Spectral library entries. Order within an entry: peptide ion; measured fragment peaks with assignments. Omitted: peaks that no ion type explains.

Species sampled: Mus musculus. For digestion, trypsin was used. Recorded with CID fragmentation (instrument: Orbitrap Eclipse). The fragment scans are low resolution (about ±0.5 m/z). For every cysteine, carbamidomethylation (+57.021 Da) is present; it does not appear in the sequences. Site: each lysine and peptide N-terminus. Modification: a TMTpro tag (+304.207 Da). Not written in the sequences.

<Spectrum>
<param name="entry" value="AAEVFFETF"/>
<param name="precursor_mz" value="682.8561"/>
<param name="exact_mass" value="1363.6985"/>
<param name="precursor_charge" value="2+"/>
<mz_values>267.01 378.23 396.19 543.21 576.46 673.97 675.55 822.53 918.49 969.56 989.41 1098.64</mz_values>
<intensity_values>0.162 0.057 0.036 0.083 0.042 1.000 0.070 0.291 0.028 0.141 0.032 0.363</intensity_values>
<ion>"y_2" "y_3-H2O" "y_3" "y_4" "b_3" "precursor-H2O++" "b_4" "b_5" "y_7" "b_6" "y_8" "b_7"</ion>
</Spectrum>
Estimated confidence: almost certain, 99%

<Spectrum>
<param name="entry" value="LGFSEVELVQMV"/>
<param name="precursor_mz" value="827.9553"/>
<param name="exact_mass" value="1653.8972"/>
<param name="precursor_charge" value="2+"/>
<mz_values>359.22 360.30 377.24 718.47 937.52 1066.55 1179.67 1180.71 1278.72 1279.69 1406.87</mz_values>
<intensity_values>0.111 0.039 0.204 0.077 0.180 0.196 0.248 0.028 1.000 0.111 0.119</intensity_values>
<ion>"y_3-H2O" "y_3-H2O iso1" "y_3" "y_6" "b_6" "b_7" "b_8" "b_8 iso1" "b_9" "b_9 iso1" "b_10"</ion>
</Spectrum>
Estimated confidence: almost certain, 99%

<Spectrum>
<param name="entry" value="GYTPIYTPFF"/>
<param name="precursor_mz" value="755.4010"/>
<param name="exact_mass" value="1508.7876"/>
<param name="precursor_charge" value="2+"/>
<mz_values>313.21 410.47 511.30 626.29 656.42 674.47 746.47 836.49 884.39 999.58 1100.63 1101.60</mz_values>
<intensity_values>0.047 0.476 0.141 0.058 0.039 0.154 0.220 0.175 0.053 0.251 1.000 0.080</intensity_values>
<ion>"y_2" "y_3" "y_4" "b_3" "y_5-H2O" "y_5" "precursor-H2O++" "b_5" "y_7" "b_6" "b_7" "b_7 iso1"</ion>
</Spectrum>
Estimated confidence: almost certain, 99%

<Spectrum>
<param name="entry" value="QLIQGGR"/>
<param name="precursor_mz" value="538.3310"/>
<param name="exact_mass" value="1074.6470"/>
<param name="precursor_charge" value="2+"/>
<mz_values>272.20 289.14 433.38 546.45 643.37 659.46 787.66 844.49 901.67 902.69</mz_values>
<intensity_values>0.250 0.122 0.760 0.390 0.414 1.000 0.689 0.349 0.680 0.192</intensity_values>
<ion>"y_3-NH3" "y_3" "b_1" "b_2" "y_6" "b_3" "b_4" "b_5" "b_6" "b_6 iso1"</ion>
</Spectrum>
Estimated confidence: almost certain, 98%